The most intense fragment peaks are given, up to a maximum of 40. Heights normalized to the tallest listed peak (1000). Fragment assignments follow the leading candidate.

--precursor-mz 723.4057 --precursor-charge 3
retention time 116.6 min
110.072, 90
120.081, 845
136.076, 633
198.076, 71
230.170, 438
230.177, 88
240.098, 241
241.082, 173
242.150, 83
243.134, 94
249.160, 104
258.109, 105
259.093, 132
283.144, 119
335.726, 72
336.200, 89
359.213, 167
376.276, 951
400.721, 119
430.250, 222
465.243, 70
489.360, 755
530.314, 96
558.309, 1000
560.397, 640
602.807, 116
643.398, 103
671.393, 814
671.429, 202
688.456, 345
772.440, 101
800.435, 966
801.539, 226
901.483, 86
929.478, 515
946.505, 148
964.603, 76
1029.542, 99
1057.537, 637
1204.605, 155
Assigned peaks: immonium F at 120.081; immonium Y at 136.076; intact tag at 230.170; int EQ-H2O at 240.098; int EE-H2O at 241.082; int QL at 242.150; int LE at 243.134; int EQ at 258.109; int EE at 259.093; b1 at 359.213; y1 at 376.276; b2 at 430.250; y2 at 489.360; a3 at 530.314; b3 at 558.309; y3 at 560.397; a4 at 643.398; b4 at 671.393; y4-NH3 at 671.429; y4 at 688.456; a5 at 772.440; b5 at 800.435; y5 at 801.539; a6 at 901.483; b6 at 929.478; y6 at 964.603; a7 at 1029.542; b7 at 1057.537; b8 at 1204.605
Putative peptide: [TMT6plex]-EAQLEEQFYLQALK[TMT6plex] (near certain, 99%)
Mods: a TMT 6/10/11-plex tag on the N-terminus and a TMT 6/10/11-plex tag on K14 | Molecular formula: C94[13C]8H160N20[15N]2O29 | Monoisotopic mass: 2167.1931 Da | Precursor mass error: +1.0 ppm | Explained intensity: 91% | Protein match: Serine--tRNA ligase, mitochondrial (SARS2, Q9NP81) | Location: 156-169 | Neutral mass: 2167.195 Da | Residues the ladder does not order: none

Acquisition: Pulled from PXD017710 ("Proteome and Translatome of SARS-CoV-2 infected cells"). In terms of species, the sample is from Homo sapiens. Protein cleavage by trypsin. The measurements used Q Exactive HF as the mass spectrometer and HCD for fragmentation.